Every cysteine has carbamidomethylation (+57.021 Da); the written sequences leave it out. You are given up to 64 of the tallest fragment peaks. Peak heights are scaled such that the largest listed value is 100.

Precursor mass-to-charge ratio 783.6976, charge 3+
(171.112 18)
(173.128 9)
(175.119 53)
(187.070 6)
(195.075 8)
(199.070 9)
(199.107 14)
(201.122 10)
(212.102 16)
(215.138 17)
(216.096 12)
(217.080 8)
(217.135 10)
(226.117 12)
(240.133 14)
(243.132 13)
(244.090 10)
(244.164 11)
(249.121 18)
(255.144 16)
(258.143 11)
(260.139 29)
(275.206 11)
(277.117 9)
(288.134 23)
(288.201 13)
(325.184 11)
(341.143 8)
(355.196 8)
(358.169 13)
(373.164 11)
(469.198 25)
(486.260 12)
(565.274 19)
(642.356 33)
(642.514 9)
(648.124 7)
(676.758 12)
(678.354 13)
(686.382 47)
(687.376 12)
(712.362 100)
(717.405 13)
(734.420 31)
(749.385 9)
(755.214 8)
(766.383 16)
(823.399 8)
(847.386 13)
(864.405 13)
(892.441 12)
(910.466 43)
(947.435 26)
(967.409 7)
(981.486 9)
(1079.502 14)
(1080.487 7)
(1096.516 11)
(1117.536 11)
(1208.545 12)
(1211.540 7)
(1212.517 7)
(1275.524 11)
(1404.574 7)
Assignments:
244.16 y2
486.26 y4
712.36 y6
910.47 y8
981.49 y9
243.13 b2
565.27 b5
678.35 b6
749.39 b7
864.41 b8
1079.50 b10
1208.55 b11
355.20 y3-17
892.44 y8-18
847.39 b8-17
947.44 b9-18
215.14 a2
341.14 PEN internal
469.20 PENQ internal
Matches:
1. LEANHIADTNECAPTPENQPK	firm, 99%
Modifications: only the fixed ones
Formula: C97H153N29O37S
Monoisotopic mass: 2348.0703 Da
Precursor mass error: +0.3 ppm
Bond coverage: 12 of 20
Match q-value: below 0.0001
Organism: Schistosoma mansoni
Precursor neutral mass: 2348.071 Da

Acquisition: Sampled organism(s): Schistosoma mansoni. The sample: material: male head; time: adult, 45 days after mouse infection; sex: male. Peptides were produced with trypsin as the protease.